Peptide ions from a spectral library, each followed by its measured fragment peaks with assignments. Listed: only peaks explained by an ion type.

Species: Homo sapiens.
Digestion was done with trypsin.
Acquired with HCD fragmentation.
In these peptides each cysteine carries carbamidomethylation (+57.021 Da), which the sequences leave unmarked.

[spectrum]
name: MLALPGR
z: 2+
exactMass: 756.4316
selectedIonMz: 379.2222
[175.119, 18] (y1)
[185.128, 5] (int LA)
[217.136, 76] (a2)
[245.132, 9] (b2)
[312.166, 23] (y3-NH3)
[316.168, 15] (b3)
[329.192, 36] (y3)
[442.278, 18] (y4)
[513.314, 100] (y5)
[626.400, 23] (y6)
P(correct): 0.99

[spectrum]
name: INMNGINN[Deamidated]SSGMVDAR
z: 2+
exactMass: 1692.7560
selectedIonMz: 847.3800
[175.120, 8] (y1)
[228.135, 66] (b2)
[246.091, 24] (int NM)
[246.156, 53] (y2)
[361.184, 7] (y3)
[513.211, 12] (b5-NH3)
[648.314, 11] (y6)
[735.347, 29] (y7)
[822.378, 44] (y8)
[937.404, 39] (y9)
[1051.448, 100] (y10)
[1164.524, 11] (y11)
[1466.630, 8] (y14)
P(correct): 0.90

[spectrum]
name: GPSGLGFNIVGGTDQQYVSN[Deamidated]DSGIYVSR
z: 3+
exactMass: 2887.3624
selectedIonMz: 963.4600
[120.081, 24] (F immonium)
[136.076, 72] (Y immonium)
[175.120, 41] (y1)
[262.152, 30] (y2)
[361.219, 17] (y3)
[412.219, 13] (b5)
[524.283, 34] (y4)
[694.387, 13] (y6)
[781.417, 40] (y7)
[826.414, 17] (b9-NH3)
[843.433, 19] (b9)
[896.442, 29] (y8)
[925.470, 14] (b10-NH3)
[942.508, 28] (b10)
[1011.471, 39] (y9)
[1098.507, 100] (y10)
[1197.576, 32] (y11)
[1360.634, 14] (y12)
P(correct): 0.99